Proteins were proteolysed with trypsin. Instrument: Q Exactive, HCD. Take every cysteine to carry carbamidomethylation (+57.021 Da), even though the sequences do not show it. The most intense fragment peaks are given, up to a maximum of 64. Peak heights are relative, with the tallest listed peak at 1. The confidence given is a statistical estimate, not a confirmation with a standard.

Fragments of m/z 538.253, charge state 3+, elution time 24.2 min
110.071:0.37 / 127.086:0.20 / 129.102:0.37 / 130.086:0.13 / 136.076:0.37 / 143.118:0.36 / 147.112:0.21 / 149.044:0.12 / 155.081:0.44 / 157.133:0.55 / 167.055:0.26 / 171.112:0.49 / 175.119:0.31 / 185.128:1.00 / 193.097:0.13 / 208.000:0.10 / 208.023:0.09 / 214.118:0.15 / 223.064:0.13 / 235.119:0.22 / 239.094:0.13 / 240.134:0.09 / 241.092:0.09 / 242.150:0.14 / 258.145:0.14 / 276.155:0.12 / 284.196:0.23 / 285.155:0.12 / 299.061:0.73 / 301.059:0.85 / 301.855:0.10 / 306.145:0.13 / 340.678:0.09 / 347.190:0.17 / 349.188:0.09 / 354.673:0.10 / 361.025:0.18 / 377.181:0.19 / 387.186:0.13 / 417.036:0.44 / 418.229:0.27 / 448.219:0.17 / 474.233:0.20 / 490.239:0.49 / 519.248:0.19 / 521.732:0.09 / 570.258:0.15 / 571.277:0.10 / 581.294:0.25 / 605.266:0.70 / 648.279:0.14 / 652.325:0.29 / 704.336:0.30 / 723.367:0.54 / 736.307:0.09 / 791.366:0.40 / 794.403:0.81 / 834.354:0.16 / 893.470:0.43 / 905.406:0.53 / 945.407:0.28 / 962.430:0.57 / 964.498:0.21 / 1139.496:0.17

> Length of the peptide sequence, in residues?
14 residues long.

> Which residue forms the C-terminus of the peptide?
K, lysine.

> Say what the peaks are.
ion	m/z
immonium H	110.071
a2	127.086
y1-H2O	129.102
y1-NH3	130.086
immonium Y	136.076
y1	147.112
b2	155.081
int(GVG)	214.118
y2-H2O	258.145
y2	276.155
b7(2+)	354.673
int(GVGY)	377.181
y3-NH3	387.186
b5	474.233
y4	519.248
y8(2+)	521.732
y9(2+)	570.258
b6	571.277
b11(2+)	605.266
y5	648.279
int(PHAWED)	736.307
y6	834.354
y7	905.406
y9	1139.496

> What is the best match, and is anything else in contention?
PGVGYPHAWEDQEK
Certainty: 0.99
Next best: none close

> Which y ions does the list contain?
y1, y2, y4, y5, y6, y7, y8 and y9.

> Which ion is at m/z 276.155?
m/z 276.155 is assigned as y2, that is, the last 2 residues (EK), charge 1+.